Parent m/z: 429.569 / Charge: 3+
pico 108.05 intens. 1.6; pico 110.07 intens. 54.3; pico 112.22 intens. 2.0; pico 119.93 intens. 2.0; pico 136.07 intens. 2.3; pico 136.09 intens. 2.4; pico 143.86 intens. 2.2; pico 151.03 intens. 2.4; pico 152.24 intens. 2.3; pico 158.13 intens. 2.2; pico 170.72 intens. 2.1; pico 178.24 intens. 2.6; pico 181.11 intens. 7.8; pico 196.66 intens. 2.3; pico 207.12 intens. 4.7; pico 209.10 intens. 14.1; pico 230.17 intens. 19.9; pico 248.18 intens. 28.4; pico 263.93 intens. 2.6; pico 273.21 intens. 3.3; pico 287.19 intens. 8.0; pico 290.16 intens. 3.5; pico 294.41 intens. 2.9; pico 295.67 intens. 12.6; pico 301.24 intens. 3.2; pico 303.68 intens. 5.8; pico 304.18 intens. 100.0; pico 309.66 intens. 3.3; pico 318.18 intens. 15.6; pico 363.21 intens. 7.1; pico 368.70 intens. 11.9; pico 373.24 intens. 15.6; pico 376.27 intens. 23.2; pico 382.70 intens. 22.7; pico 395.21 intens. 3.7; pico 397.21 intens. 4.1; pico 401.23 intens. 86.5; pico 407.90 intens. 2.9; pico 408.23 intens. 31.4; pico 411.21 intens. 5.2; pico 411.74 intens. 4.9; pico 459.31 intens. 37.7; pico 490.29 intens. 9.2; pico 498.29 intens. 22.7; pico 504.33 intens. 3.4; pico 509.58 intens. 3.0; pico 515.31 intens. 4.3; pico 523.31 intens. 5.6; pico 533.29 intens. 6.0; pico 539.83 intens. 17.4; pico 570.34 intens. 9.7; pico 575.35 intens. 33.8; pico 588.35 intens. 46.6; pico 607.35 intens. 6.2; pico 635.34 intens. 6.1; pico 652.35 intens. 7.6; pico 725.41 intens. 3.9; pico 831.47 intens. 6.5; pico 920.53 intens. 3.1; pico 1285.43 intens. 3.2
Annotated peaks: 110.07 -> H immonium, 230.17 -> intact tag, 287.19 -> b1, 309.66 -> b4-NH3²⁺, 318.18 -> b4²⁺, 363.21 -> y4-CH4SO²⁺, 373.24 -> a2, 376.27 -> y1, 382.70 -> b5²⁺, 395.21 -> y4²⁺, 401.23 -> b2, 408.23 -> parent-CH4SO³⁺, 459.31 -> y2-CH4SO, 498.29 -> b3, 523.31 -> y2, 588.35 -> y3-CH4SO, 607.35 -> a4, 635.34 -> b4, 652.35 -> y3, 725.41 -> y4-CH4SO
Best candidate: [TMT6plex]-GNPHEM[Oxidation]K[TMT6plex]
Estimated confidence: confident
Modifications: a TMT 6/10/11-plex tag on the N-terminus, oxidation on M6 and a TMT 6/10/11-plex tag on K7
Formula: C49[13C]8H93N13[15N]2O16S
Calculated mass: 1285.6855 Da
Matched intensity: 55%
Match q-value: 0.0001
Protein match: NADH dehydrogenase [ubiquinone] 1 alpha subcomplex subunit 10, mitochondrial (NDUFA10, A0ABI7X5N5)

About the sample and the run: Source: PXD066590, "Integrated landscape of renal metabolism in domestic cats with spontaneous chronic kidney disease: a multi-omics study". The biological source of the sample is Felis catus. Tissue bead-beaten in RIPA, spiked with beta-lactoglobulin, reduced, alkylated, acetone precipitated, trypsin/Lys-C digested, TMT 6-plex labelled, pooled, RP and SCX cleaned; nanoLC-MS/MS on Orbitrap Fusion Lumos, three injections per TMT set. The enzyme used for digestion was trypsin. Instrument: Orbitrap Fusion Lumos.